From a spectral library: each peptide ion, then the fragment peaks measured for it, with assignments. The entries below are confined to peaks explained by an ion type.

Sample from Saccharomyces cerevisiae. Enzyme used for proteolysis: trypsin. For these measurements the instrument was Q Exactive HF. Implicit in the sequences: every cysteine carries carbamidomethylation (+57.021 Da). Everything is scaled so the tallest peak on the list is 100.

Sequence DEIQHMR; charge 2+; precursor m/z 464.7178
(86.097, 100) "imm(L/I)"
(101.071, 13) "imm(Q)"
(110.071, 26) "imm(H)"
(175.119, 27) "y1"
(217.082, 44) "a2"
(245.076, 33) "b2"
(269.106, 4) "internal-HM"
(306.159, 16) "y2"
(443.218, 29) "y3"
(553.264, 3) "y4-H2O"
(554.251, 11) "y4-NH3"
(571.276, 26) "y4"
(684.361, 9) "y5"
Match confidence: 0.99

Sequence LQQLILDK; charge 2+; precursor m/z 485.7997
(84.081, 13) "imm(K-NH3)"
(86.097, 100) "imm(L/I)"
(101.071, 5) "imm(Q)"
(129.102, 20) "y1-H2O"
(147.113, 16) "y1"
(214.155, 5) "a2"
(224.139, 3) "b2-H2O"
(225.123, 6) "b2-NH3"
(242.150, 11) "b2"
(262.140, 13) "y2"
(342.201, 4) "internal-ILD"
(353.182, 6) "b3-NH3"
(370.209, 3) "b3"
(375.223, 11) "y3"
(488.308, 4) "y4"
Match confidence: 0.99

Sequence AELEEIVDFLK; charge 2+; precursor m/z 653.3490
(102.055, 42) "imm(E)"
(120.081, 77) "imm(F)"
(129.102, 23) "y1-H2O"
(147.113, 31) "y1"
(173.092, 82) "a2"
(201.087, 100) "b2"
(215.139, 50) "internal-EL-CO"
(233.164, 26) "internal-FL-CO"
(243.134, 43) "internal-EL"
(259.092, 21) "internal-EE"
(260.197, 22) "y2"
(261.159, 25) "internal-FL"
(314.170, 10) "b3"
(328.186, 23) "internal-IVD"
(354.166, 8) "internal-ELE-H2O"
(362.170, 22) "internal-VDF"
(372.177, 38) "internal-ELE"
(407.263, 27) "y3"
(522.291, 27) "y4"
(621.359, 26) "y5"
(863.486, 11) "y7"
(992.531, 12) "y8"
Match confidence: 0.99